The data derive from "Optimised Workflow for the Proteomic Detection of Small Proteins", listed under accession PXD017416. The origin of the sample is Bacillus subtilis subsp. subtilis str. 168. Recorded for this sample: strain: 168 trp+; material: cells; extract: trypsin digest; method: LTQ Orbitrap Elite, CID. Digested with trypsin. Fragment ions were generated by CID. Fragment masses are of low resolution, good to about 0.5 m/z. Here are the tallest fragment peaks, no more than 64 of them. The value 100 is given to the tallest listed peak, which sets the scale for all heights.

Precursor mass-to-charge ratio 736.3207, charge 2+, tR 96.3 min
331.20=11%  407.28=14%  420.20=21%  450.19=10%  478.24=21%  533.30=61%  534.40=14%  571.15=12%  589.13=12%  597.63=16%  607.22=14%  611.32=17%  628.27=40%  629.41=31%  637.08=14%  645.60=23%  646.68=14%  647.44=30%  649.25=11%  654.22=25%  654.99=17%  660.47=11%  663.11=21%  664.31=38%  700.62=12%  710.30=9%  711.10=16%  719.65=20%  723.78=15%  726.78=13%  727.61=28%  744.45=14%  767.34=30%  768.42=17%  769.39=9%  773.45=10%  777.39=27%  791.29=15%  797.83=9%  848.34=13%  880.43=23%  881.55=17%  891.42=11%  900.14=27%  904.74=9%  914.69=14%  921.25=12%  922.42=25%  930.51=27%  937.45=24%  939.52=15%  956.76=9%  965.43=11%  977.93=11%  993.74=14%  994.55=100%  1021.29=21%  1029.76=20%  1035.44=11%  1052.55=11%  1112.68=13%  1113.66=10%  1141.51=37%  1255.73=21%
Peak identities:
| m/z | ion |
|---|---|
| 420.20 | y3 |
| 533.30 | y4 |
| 664.31 | y5 |
| 777.39 | y6 |
| 937.45 | y7 |
| 994.55 | y8 |
| 1141.51 | y9 |
| 628.27 | y10++ |
| 331.20 | b3 |
| 478.24 | b4 |
| 939.52 | b8 |
| 1052.55 | b9 |
| 791.29 | b7-NH3 |
| 922.42 | b8-NH3 |
| 1035.44 | b9-NH3 |
| 450.19 | a4 |
| 727.61 | precursor-H2O++ |
| 534.40 | y4 13C |
ID: SENFGC[Carbamidomethyl]LMITHY (0.99)
Modified residues: carbamidomethylation on C6; Elemental formula: C64H94N16O20S2; Precursor error: -0.2 ppm; Intensity explained: 41%; Backbone bonds with an ion: 8 of 11; Organism: Bacillus subtilis; Measured neutral mass: 1470.627 Da; Termini: one end was not made by the enzyme